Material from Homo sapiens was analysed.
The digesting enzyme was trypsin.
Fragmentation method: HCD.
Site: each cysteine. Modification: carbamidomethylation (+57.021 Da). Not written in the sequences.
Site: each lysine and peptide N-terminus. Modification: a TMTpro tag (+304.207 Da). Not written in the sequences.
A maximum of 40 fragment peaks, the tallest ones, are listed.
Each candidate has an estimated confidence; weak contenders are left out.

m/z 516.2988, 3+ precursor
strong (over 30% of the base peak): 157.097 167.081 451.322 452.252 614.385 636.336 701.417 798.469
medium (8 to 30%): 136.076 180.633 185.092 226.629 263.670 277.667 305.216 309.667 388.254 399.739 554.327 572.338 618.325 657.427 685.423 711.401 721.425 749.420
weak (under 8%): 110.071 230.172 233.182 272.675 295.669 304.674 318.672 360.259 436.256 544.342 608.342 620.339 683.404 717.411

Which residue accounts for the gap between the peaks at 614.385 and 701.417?
The match is serine (S): gap 87.032, residue mass 87.032.

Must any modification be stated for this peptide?
Modified: yes (oxidation on M1).

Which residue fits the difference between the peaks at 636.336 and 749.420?
The observed gap, 113.084, agrees with the residue mass of leucine or isoleucine (L/I), 113.084.

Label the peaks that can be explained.
451.322  y1 +K
614.385  y2 +Y
701.417  y3 +S
798.469  y4 +P
399.739  y4^2+
452.252  b1 +M[+15.9949]
636.336  b3 +PS
749.420  b4 +L
683.404  y3-H2O
572.338  b3-CH4SO
618.325  b3-H2O
685.423  b4-CH4SO
608.342  a3
721.425  a4
157.097  int(PS-CO)
167.081  int(PS-H2O)
185.092  int(PS)
136.076  immonium Y
305.216  tag ion

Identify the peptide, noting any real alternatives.
M[+15.9949]PSLPSYK
Assignment confidence: 0.99

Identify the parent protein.
Transketolase (TKT, P29401), residues 303 to 310.

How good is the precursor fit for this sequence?
Calculation gives m/z 516.2980, hence an error of +1.5 ppm.

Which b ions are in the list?
b1, b3 and b4.